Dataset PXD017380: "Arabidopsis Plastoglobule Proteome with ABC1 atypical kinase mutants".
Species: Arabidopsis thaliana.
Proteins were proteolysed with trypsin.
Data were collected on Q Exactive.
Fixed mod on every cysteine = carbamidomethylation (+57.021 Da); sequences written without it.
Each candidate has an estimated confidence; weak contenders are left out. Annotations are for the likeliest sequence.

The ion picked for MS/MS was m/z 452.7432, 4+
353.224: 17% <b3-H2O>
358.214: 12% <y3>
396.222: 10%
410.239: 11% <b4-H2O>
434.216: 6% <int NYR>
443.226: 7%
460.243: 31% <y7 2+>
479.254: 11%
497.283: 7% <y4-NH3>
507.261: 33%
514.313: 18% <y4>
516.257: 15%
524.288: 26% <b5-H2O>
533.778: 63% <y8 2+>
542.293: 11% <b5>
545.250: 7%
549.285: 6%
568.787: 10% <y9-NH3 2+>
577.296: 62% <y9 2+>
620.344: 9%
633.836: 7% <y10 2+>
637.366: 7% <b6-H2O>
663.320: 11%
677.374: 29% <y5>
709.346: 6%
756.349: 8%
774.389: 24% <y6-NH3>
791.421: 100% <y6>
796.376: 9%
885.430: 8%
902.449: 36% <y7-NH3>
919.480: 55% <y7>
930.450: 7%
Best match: EKIGNLSFQNYRPNK (0.99)
Modifications: none; Mass error: +3.3 ppm; Cleavages seen: 8 of 14; Precursor neutral mass: 1806.944 Da; Order not shown by the fragments: E1-N5, P13-K15